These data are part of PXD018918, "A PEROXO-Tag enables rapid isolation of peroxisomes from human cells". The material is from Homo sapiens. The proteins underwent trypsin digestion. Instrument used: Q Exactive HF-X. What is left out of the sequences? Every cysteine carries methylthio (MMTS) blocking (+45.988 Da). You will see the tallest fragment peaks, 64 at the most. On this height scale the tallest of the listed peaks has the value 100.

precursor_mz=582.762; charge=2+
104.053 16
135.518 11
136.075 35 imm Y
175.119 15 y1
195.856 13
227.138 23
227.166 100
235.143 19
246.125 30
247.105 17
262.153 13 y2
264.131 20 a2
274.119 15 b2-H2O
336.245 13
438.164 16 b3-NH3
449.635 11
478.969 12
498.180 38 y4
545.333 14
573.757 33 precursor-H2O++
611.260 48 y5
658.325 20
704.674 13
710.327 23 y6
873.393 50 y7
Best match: QYYVLCSSR
Confidence: 99%
Other candidates: none
Theoretical neutral mass: 1163.5104 Da
Intensity explained: 50%
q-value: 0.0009
Order not shown by the fragments: Q1-Y2, C6-S7